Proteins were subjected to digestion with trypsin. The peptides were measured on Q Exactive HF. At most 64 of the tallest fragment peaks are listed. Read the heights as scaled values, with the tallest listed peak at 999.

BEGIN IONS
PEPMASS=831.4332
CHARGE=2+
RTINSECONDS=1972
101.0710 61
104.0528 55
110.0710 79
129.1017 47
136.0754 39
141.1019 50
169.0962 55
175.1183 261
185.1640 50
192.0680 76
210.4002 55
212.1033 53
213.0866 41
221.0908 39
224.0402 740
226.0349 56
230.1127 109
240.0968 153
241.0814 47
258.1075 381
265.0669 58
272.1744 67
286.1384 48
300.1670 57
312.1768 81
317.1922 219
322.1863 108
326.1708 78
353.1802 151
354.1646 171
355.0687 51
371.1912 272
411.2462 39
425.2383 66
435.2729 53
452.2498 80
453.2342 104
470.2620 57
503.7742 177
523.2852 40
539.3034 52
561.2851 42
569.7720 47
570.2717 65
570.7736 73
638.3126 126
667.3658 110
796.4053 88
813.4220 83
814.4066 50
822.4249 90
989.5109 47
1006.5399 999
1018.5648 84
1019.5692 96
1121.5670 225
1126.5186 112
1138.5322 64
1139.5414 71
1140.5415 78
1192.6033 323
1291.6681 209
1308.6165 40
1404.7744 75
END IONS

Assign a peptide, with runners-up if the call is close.
QEIVADPLEQQVHR
P(correct): 0.99

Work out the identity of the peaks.
101.0710 a1 | 110.0710 imm(H) | 175.1183 y1 | 213.0866 int(DP) | 230.1127 a2 | 240.0968 b2-18 | 241.0814 b2-17 | 258.1075 b2 | 286.1384 int(VAD) | 312.1768 y2 | 326.1708 int(DPL) | 353.1802 b3-18 | 354.1646 b3-17 | 371.1912 b3 | 411.2462 y3 | 452.2498 b4-18 | 453.2342 b4-17 | 470.2620 b4 | 503.7742 y8^2 | 523.2852 b5-18 | 539.3034 y4 | 561.2851 y9^2 | 638.3126 b6-18 | 667.3658 y5 | 796.4053 y6 | 822.4249 prec-18^2 | 989.5109 y8-17 | 1006.5399 y8 | 1121.5670 y9 | 1192.6033 y10 | 1291.6681 y11